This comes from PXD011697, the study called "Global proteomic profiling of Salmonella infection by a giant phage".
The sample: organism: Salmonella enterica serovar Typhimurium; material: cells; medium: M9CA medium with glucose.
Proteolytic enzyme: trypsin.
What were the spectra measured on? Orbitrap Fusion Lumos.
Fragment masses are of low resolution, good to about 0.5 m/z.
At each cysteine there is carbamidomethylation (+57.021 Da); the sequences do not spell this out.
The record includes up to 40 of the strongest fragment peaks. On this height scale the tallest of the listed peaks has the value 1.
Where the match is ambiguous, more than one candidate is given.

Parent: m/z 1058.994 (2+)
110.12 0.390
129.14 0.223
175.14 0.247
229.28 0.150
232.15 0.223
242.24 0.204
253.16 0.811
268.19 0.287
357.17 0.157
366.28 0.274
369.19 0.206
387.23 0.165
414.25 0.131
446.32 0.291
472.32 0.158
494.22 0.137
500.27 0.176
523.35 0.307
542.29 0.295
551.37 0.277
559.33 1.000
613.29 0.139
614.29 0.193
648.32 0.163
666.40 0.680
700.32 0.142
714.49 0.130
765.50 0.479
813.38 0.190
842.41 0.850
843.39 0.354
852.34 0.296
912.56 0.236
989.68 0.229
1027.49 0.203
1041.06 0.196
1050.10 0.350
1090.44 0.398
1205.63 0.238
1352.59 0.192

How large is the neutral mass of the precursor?
Take the m/z, subtract 1.00728, multiply what remains by 2, and you get 2115.973 Da.

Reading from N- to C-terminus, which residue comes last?
Arginine, symbol R.

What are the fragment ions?
y1 (175.14), y2 (232.15), y3 (369.19), y4 (559.33), y7 (842.41), y8 (989.68), y9 (1090.44), y10 (1205.63), y11 (1352.59), y14^2 (852.34), b4 (414.25), b5 (551.37), b6 (666.40), b7 (765.50), b8 (912.56), b9 (1027.49), y4-17 (542.29), b3-18 (268.19), b6-18 (648.32), a5 (523.35), prec-18^2 (1050.10), immonium H (110.12), y7 iso1 (843.39)

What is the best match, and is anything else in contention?
ATLQHDVFDTFPADW(kyn)HGR
Match confidence: fairly high, 90%

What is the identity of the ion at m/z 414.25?
The peak at m/z 414.25 is the ion b4, which here means the first 4 residues (ATLQ), charge 1+.